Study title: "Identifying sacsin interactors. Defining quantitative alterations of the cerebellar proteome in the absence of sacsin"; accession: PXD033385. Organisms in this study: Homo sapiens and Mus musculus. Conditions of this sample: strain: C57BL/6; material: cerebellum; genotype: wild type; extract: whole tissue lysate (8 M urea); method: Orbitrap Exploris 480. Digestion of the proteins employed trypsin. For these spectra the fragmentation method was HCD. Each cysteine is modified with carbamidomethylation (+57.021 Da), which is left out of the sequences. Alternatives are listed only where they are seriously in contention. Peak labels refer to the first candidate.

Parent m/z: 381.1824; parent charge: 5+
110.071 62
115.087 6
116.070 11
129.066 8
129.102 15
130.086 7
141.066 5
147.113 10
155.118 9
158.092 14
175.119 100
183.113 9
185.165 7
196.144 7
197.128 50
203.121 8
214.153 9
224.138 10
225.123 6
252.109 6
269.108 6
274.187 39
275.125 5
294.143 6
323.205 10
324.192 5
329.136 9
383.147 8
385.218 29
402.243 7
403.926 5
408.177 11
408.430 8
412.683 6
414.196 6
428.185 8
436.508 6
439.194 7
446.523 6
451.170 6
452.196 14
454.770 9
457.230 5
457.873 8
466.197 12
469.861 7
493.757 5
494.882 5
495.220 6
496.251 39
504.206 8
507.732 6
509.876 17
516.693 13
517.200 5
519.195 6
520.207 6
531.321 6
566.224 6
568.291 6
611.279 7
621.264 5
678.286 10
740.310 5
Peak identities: y1 175.119 | y2 274.187 | y3 402.243 | y1-NH3 158.092 | y3-NH3 385.218 | b2-H2O 224.138 | b2-NH3 225.123 | b3-H2O 323.205 | b3-NH3 324.192 | b5-H2O 568.291 | b11-NH3²⁺ 678.286 | a2 214.153 | internal NH 252.109 | internal HM 269.108 | internal HH 275.125 | internal MNH 383.147 | internal HHED 519.195 | internal NHMH 520.207 | imm(H) 110.071
Proposed peptides: {"QLVMNHMHHEDQQVR": "low"}
Precursor neutral mass: 1900.876 Da